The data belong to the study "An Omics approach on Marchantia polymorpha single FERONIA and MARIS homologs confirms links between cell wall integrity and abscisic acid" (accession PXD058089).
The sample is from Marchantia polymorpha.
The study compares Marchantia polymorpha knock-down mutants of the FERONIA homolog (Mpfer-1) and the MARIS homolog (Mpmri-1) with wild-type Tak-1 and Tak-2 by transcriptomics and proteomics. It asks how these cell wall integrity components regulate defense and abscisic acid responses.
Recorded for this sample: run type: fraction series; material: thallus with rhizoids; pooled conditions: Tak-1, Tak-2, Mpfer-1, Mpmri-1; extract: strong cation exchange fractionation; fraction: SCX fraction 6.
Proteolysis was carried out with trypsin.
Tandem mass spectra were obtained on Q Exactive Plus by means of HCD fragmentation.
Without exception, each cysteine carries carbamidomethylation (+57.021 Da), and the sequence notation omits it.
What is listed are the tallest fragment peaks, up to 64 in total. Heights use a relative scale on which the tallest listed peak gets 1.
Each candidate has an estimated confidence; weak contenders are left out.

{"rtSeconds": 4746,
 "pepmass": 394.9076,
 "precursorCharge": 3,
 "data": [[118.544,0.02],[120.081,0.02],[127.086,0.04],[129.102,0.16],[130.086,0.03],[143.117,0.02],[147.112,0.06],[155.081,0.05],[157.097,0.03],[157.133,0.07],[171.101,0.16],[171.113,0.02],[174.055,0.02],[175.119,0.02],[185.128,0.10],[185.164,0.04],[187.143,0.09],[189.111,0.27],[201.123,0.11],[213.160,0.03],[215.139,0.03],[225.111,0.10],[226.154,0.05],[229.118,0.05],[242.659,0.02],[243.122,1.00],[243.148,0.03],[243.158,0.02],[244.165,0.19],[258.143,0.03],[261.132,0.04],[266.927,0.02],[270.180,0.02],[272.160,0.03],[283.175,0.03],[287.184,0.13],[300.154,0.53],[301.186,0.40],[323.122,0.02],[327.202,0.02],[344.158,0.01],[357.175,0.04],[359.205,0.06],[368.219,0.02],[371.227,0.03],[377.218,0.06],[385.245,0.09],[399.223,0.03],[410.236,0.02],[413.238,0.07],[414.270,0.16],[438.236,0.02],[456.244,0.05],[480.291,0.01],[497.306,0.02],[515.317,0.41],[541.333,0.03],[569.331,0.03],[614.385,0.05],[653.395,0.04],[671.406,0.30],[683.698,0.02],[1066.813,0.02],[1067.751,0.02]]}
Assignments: y1 +K (147.11), y2 +P (244.17), y3 +G (301.19), y4 +L (414.27), y5 +T (515.32), y6 +V (614.39), y7 +G (671.41), b2 +LA (185.13), b3 +D (300.15), b4 +L (413.24), b6 +VG (569.33), y1-H2O (129.10), y1-NH3 (130.09), y2-H2O (226.15), y3-H2O (283.18), y5-H2O (497.31), y7-H2O (653.40), y7-H2O²⁺ (327.20), a2 (157.13), a3 (272.16), a4 (385.25), a6 (541.33), internal GP-CO (127.09), internal LG-CO (143.12), internal GP (155.08), internal VG (157.10), internal LG (171.11), internal LV-CO (185.16), internal TL-CO (187.14), internal VT (201.12), internal LV (213.16), internal TL (215.14), internal DL (229.12), internal GVT (258.14), internal LVG (270.18), internal GVTL (371.23), internal ADLV (399.22)
Putative peptide: LADLVGVTLGPK
Match confidence: 99%
Elemental formula: C54H95N13O16
Calculated monoisotopic mass: 1181.7020 Da
Error: -0.8 ppm
Intensity explained: 61%
Cleavages seen: 10 of 11
Protein: RuBisCO large subunit-binding protein subunit beta, chloroplastic (AXG93_3040s1370, A0A176VZV5)
Location: 91-102
Species: Marchantia polymorpha
Stretches of unproven order: L1-A2